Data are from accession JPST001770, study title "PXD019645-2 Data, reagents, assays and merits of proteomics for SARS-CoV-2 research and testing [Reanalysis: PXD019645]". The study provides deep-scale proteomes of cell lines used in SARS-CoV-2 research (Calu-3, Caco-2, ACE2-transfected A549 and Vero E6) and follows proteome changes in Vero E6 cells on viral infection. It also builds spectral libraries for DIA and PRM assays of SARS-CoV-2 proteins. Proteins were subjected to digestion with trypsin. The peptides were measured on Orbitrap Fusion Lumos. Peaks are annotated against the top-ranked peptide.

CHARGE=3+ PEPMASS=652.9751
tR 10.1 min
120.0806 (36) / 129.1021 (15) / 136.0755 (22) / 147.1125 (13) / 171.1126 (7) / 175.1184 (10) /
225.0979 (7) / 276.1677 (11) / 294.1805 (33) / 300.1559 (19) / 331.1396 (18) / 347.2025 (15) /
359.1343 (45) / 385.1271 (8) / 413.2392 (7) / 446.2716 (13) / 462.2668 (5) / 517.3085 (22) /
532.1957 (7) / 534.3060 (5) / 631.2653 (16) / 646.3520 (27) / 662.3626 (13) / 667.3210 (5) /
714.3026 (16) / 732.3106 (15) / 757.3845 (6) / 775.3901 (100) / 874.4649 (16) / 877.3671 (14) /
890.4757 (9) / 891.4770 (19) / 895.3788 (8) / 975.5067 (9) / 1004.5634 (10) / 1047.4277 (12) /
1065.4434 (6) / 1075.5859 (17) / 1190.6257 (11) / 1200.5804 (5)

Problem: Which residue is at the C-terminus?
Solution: R, that is, arginine.

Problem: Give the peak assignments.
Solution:
mz,ion
175.12,y1
276.17,y2
347.20,y3
446.27,y4
517.31,y5
646.35,y6
775.39,y7
874.46,y8
975.51,y9
225.10,b2
385.13,b3
532.20,b4
631.27,b5
732.31,b6
895.38,b7
757.38,y7-18
714.30,b6-18
877.37,b7-18
1065.44,b9-18
171.11,internal AV
300.16,internal EAV
120.08,immonium F
136.08,immonium Y

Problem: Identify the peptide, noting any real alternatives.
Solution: SHC(cam)FVTYSTVEEAVATR
Reliability: high